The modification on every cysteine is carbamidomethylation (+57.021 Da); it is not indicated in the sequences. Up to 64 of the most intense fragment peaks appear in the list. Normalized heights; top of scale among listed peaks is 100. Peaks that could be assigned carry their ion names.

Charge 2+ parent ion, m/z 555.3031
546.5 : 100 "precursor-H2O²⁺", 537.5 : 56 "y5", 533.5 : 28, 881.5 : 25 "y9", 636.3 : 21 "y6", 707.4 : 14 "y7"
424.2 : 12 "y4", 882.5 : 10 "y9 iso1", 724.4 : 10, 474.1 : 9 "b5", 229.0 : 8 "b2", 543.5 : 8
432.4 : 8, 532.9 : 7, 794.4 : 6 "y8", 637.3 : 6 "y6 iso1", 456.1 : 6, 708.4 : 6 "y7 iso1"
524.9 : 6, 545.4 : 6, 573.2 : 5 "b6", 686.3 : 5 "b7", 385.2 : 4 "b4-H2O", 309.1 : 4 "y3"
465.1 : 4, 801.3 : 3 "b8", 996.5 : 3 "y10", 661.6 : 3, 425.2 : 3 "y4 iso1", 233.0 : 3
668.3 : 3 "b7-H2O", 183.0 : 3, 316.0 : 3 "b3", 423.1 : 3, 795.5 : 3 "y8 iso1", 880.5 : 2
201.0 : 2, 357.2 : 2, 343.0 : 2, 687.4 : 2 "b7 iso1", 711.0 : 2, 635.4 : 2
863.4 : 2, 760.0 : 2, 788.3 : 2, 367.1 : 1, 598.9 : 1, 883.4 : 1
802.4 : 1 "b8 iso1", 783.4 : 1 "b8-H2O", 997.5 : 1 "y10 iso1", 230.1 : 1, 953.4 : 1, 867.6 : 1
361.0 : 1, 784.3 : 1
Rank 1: LDSSAVLDTGK(+4)
Confidence: high, 99%
Elemental formula: C46H76[2H]4N12O19 | Calculated monoisotopic mass: 1108.5914 Da | Precursor mass error: +0.2 ppm | Intensity explained: 73% | Cleavages seen: 8 of 10 | Protein match: Leucine-rich PPR motif-containing protein, mitochondrial (LRPPRC, P42704) | Location: 740-750

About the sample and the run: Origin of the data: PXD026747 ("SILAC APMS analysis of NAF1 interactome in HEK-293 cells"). The sample was sourced from Homo sapiens. Sample details: strain: Flp-In T-REx 293; material: cells; time: 3 h induction. Protein cleavage by trypsin. Instrument used: LTQ Orbitrap Elite. Low-resolution MS/MS; allow 0.5 m/z on fragment masses.